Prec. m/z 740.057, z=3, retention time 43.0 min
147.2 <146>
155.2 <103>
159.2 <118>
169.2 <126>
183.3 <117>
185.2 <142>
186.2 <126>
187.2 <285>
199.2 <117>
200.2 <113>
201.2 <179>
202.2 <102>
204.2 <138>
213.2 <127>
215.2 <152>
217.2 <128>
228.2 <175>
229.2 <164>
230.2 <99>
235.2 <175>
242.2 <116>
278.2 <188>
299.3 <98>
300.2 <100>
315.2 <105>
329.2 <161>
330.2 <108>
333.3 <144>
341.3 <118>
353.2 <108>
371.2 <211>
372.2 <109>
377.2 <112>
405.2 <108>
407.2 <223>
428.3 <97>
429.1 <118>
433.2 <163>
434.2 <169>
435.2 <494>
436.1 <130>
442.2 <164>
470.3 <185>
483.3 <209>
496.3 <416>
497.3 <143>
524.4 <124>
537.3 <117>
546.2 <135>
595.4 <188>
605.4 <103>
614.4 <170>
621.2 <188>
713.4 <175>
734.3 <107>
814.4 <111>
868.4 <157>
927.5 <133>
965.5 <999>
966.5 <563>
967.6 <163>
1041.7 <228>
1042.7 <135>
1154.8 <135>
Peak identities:
ion	m/z
y1 +K	147.2
y3 +GE	333.3
y4 +Y	496.3
y5 +V	595.4
y8 +GSE	868.4
y8++	435.2
y9 +P	965.5
b3 +GKE	315.2
b6 +DAL	614.4
b7 +V	713.4
b8 +T	814.4
b9 +L	927.5
b10 +N	1041.7
b11 +L	1154.8
b2-NH3	169.2
b5-H2O or y9++	483.3
parent-H2O+++	734.3
y4 isotope	497.3
y9 isotope	966.5
b10 isotope	1042.7
First choice: GKEDALVTLNLVPGSEVYGEK (confidence 99%)
Modifications: none
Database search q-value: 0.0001
Source protein: rRNA 2'-O-methyltransferase fibrillarin (551992, A0A7M7TFY8)
Position in protein: 89-109
Taxon: Apis mellifera
Measured neutral mass: 2217.149 Da

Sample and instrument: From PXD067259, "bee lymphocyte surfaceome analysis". The sample material stems from Apis mellifera. Sample conditions: material: hemocytes; extract: cell-surface tryptic shaving peptides. Digestion: trypsin. MS2 spectra: HCD, acquired on Orbitrap Exploris 240. Low-resolution MS/MS; allow 0.5 m/z on fragment masses.